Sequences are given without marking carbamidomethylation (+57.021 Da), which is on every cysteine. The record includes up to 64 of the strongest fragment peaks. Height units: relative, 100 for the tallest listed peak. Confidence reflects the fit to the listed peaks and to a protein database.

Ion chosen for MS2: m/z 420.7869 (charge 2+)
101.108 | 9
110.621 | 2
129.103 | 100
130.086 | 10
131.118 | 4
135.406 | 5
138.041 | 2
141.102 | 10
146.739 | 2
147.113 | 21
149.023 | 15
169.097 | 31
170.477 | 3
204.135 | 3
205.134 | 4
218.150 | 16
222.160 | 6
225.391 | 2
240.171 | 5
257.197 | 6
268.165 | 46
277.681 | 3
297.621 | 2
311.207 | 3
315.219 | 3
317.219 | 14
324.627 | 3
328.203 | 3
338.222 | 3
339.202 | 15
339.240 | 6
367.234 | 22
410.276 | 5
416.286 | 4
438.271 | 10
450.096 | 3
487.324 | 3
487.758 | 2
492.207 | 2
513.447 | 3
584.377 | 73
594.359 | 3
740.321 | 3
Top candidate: KKPAVVAK (confidence 0.99)
Mods: none; Molecular formula: C39H73N11O9; Theoretical neutral mass: 839.5593 Da; Precursor mass error: -0.0 ppm; Matched intensity: 69%; Bonds covered: 6 of 7; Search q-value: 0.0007; Observed mass: 839.559 Da; Termini: one end was not made by the enzyme; Residues the ladder does not order: none
Fragment assignments: 147.11 (y1); 218.15 (y2); 317.22 (y3); 416.29 (y4); 487.32 (y5); 584.38 (y6); 257.20 (b2); 129.10 (y1-H2O); 130.09 (y1-NH3); 240.17 (b2-NH3); 101.11 (a1); 268.17 (int. PAV); 367.23 (int. PAVV); 438.27 (int. PAVVA)

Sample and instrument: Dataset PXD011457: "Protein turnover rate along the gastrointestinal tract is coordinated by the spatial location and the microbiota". The biological material was derived from Mus musculus. Recorded for this sample: treatment: germ-free. The proteins underwent trypsin digestion. The peptide ions were fragmented by HCD.